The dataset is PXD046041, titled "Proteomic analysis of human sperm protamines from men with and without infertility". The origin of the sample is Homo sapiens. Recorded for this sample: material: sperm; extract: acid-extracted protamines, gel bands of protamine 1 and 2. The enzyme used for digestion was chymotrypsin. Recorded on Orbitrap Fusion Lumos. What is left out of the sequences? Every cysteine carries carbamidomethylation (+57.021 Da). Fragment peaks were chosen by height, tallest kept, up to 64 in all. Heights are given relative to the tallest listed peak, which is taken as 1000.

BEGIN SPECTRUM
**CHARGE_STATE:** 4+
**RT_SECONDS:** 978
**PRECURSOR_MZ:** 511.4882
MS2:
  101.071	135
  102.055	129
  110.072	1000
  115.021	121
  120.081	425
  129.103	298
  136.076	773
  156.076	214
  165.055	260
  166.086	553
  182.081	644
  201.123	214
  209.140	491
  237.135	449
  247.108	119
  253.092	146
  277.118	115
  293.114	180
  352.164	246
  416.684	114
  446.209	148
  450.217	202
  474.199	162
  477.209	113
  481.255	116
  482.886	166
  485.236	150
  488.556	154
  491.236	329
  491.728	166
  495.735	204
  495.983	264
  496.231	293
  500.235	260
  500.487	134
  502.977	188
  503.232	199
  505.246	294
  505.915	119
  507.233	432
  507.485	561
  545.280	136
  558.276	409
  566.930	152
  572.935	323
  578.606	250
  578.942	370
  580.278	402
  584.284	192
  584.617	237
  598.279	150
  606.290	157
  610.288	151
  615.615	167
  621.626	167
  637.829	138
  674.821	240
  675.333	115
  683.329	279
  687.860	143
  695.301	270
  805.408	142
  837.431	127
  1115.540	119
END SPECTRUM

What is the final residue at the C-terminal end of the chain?
Tyrosine (Y).

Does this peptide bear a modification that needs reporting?
Yes, the peptide carries deamidation on N5.

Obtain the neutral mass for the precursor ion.
With 1.00728 as the proton mass, (m/z − 1.00728) × 4 = 2041.924 Da.

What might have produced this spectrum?
HVDIN[+0.9840]DHDWTRKSQQY
Chance of being right: 0.95

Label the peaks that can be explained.
182.081 y1; 606.290 y9^2; 674.821 y10^2; 450.217 y10^3; 488.556 y11^3; 237.135 b2; 352.164 b3; 580.278 b5; 695.301 b6; 416.684 b7^2; 474.199 b8^2; 578.606 b14^3; 293.114 y2-NH3; 209.140 a2; 507.233 precursor-NH3^4; 101.071 imm Q; 110.072 imm H; 136.076 imm Y; 507.485 precursor-NH3^4 M+1; 578.942 b14^3 M+1

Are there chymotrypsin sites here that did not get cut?
Missed after W9; count 1.

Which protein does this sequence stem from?
Semenogelin-2 (SEMG2, Q02383), residues 70 to 85.